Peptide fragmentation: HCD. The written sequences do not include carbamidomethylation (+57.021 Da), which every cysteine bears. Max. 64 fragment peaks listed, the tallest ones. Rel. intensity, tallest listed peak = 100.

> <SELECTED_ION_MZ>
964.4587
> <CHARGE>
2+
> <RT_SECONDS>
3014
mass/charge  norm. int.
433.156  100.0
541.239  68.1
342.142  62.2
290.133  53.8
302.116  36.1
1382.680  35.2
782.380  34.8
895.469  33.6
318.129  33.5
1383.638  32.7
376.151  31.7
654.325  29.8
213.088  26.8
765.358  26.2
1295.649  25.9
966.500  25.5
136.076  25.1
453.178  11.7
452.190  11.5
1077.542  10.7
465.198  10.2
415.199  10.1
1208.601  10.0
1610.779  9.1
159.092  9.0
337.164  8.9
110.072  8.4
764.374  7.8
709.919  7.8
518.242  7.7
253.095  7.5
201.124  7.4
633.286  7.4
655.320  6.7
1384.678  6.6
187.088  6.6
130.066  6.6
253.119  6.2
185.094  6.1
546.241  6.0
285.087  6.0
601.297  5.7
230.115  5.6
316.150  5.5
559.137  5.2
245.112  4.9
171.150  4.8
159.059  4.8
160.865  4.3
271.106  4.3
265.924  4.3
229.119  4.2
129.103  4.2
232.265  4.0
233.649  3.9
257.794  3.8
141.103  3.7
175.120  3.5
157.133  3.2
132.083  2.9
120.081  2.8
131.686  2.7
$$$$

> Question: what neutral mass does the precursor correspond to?
Result 1926.903 Da; calc: (m/z − 1.00728) × 2.

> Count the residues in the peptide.
It has 17 residues.

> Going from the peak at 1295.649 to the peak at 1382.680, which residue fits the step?
The difference is 87.031, which corresponds to serine (S), residue mass 87.032.

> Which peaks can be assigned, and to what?
342.142 (y3 +HDA), 541.239 (y5 +AQ), 654.325 (y6 +I), 782.380 (y7 +Q), 895.469 (y8 +I), 966.500 (y9 +A), 1208.601 (y11 +NQ), 1295.649 (y12 +S), 1382.680 (y13 +S), 1610.779 (y15 +DL), 318.129 (b2 +MW), 433.156 (b3 +D), 546.241 (b4 +L), 452.190 (y4-18), 453.178 (y4-17), 764.374 (y7-18), 765.358 (y7-17), 1077.542 (y10-17), 290.133 (a2), 518.242 (a4), 201.124 (LS internal), 229.119 (DL internal), 253.095 (HD internal), 302.116 (WD internal), 316.150 (DLS internal), 337.164 (AQH internal), 415.199 (WDL internal), 110.072 (immonium H), 159.092 (immonium W)

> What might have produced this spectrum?
MWDLSSNQAIQIAQHDA
Confidence: very strong

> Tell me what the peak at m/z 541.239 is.
The signal at m/z 541.239 corresponds to y5, namely the last 5 residues (AQHDA), charge 1+.

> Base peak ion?
m/z 433.156 is identified as b3, representing the first 3 residues (MWD), charge 1+.